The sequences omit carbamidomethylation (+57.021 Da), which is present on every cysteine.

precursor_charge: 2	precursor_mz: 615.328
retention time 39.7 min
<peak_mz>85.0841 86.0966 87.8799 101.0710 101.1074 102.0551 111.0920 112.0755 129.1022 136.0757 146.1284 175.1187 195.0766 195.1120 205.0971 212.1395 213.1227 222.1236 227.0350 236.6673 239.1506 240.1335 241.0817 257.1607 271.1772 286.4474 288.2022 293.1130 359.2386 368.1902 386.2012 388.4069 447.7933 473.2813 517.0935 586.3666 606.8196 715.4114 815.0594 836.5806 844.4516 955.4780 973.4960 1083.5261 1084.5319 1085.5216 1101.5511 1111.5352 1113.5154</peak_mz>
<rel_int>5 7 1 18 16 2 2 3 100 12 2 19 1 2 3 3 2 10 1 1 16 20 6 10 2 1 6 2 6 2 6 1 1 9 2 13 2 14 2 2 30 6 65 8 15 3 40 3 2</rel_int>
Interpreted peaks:
175.12	y1 +R
288.20	y2 +L
359.24	y3 +A
473.28	y4 +N
586.37	y5 +L
715.41	y6 +E
844.45	y7 +E
973.50	y8 +E
1101.55	y9 +Q
257.16	b2 +KQ
386.20	b3 +E
271.18	y2-NH3
955.48	y8-H2O
1084.53	y9-NH3
239.15	b2-H2O
240.13	b2-NH3
368.19	b3-H2O
101.11	a1
606.82	precursor-NH3++
86.10	imm L/I
101.07	imm Q
102.06	imm E
Rank 1: KQEEELNALR (prob. 0.99)
Modifications: none
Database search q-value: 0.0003
Order not shown by the fragments: none

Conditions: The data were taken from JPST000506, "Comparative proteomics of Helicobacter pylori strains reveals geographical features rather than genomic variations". Conditions of this sample: organism: Helicobacter pylori. Proteins were cut into peptides with trypsin.